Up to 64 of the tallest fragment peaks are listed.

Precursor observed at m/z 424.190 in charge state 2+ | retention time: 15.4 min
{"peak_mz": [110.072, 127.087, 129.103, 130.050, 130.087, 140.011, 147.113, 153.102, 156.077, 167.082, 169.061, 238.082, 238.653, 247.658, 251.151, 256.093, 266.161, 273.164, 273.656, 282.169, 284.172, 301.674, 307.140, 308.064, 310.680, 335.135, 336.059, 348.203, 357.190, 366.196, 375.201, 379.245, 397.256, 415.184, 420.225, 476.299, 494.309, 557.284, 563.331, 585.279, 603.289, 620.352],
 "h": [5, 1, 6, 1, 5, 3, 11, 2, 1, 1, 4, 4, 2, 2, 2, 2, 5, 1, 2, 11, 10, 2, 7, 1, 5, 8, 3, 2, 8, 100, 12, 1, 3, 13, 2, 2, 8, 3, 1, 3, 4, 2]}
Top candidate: EGS[+79.9663]PLHK (prob. 99%)
Chemical formula: C33H55N10O14P
Protein: CAP-Gly domain-containing linker protein 2 (CLIP2, Q9UDT6)
Observed mass: 846.365 Da
Order not fixed by the main ion series: E1-S3
Annotated peaks: imm(H) = 110.072 | y1-18 = 129.103 | y1-17 = 130.087 | y1 = 147.113 | b2-18 = 169.061 | y4^2 = 247.658 | b3-98 = 256.093 | y2-18 = 266.161 | y5-98^2 = 282.169 | y2 = 284.172 | y6-98^2 = 310.680 | b3-18 = 336.059 | int. PLH = 348.203 | parent-98^2 = 375.201 | y3-18 = 379.245 | y3 = 397.256 | parent-18^2 = 415.184 | y4-18 = 476.299 | y4 = 494.309 | y5-98 = 563.331 | b6-98 = 603.289 | y6-98 = 620.352

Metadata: Organism: Homo sapiens. The sample: material: brain tissue, entorhinal cortex; clinical group: Alzheimer's disease (Braak stage III-IV); extract: Fe(III)-IMAC phosphopeptide enrichment. The peptides result from digestion with trypsin. MS2 spectra: HCD, acquired on Q Exactive HF.